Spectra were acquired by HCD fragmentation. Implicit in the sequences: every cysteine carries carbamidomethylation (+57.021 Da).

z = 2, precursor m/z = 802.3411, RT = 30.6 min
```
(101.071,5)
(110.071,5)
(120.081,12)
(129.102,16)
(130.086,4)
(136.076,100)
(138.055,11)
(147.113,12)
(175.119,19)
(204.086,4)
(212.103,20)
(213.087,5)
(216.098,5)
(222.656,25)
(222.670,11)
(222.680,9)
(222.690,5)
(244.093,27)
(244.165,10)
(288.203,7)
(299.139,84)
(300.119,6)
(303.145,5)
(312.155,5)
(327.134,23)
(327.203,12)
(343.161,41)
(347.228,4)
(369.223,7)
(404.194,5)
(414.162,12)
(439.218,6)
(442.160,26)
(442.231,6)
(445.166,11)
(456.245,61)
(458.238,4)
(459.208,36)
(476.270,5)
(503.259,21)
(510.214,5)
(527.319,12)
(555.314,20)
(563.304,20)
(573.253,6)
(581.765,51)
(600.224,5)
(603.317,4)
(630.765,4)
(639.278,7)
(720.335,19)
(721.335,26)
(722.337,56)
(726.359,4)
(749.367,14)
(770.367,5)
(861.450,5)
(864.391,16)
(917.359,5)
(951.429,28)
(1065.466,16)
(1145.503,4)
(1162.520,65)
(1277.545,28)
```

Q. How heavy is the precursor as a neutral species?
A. Neutral mass = 2 × (m/z − 1.00728) = 1602.668 Da.

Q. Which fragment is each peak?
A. 147.113 is y1; 347.228 is y3; 476.270 is y4; 563.304 is y5; 749.367 is y7; 864.391 is y8; 951.429 is y9; 1065.466 is y10; 1162.520 is y11; 581.765 is y11^2; 1277.545 is y12; 639.278 is y12^2; 327.134 is b2; 442.160 is b3; 129.102 is y1-18; 130.086 is y1-17; 1145.503 is y11-17; 573.253 is y11-17^2; 630.765 is y12-17^2; 299.139 is a2; 414.162 is a3; 212.103 is int. PN; 213.087 is int. DP; 600.224 is int. PNSDAD; 136.076 is imm Y

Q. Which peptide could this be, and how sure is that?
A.
  YYDPNSDADSETVK, probability 0.99